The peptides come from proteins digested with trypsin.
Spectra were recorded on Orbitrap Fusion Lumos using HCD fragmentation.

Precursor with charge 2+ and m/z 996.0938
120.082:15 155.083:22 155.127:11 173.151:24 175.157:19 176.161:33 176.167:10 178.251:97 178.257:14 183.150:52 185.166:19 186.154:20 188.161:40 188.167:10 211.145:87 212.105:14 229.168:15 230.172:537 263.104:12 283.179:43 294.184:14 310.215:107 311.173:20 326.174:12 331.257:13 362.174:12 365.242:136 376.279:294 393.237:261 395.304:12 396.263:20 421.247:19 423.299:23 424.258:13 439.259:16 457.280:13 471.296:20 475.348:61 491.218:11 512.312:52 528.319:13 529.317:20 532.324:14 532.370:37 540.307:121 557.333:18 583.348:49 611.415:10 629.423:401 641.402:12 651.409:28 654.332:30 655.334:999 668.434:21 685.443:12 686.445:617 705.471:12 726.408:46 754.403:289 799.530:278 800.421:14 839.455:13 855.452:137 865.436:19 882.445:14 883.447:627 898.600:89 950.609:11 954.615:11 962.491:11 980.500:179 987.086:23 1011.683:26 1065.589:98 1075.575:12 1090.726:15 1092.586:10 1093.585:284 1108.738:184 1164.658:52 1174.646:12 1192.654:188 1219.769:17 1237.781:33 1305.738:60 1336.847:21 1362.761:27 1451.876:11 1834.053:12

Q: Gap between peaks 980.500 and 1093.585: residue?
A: Gap 113.085: leucine or isoleucine (L/I), residue mass 113.084.

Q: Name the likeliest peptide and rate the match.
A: [TMT6plex]-YFDVEPLVIGPGVK[TMT6plex] (0.99)

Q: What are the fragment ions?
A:
120.08: imm. F
155.08: internal GP
183.15: internal PL-CO
211.15: internal PL
212.11: internal GPG
230.17: intact tag
263.10: internal FD
310.22: internal PLV
311.17: internal GPGV
326.17: internal VEP
362.17: internal FDV
365.24: a1
376.28: y1
393.24: b1
423.30: internal PLVI
439.26: internal VEPL
475.35: y2
491.22: internal FDVE
512.31: a2
532.37: y3
540.31: b2
611.42: y4-H2O
629.42: y4
655.33: b3
686.45: y5
726.41: a4
754.40: b4
799.53: y6
855.45: a5
865.44: b5-H2O
883.45: b5
898.60: y7
962.49: b6-H2O
980.50: b6
987.09: prec-H2O++
1011.68: y8
1065.59: a7
1075.58: b7-H2O
1093.59: b7
1108.74: y9
1164.66: a8
1174.65: b8-H2O
1192.65: b8
1219.77: y10-H2O
1237.78: y10
1305.74: b9
1336.85: y11
1362.76: b10
1451.88: y12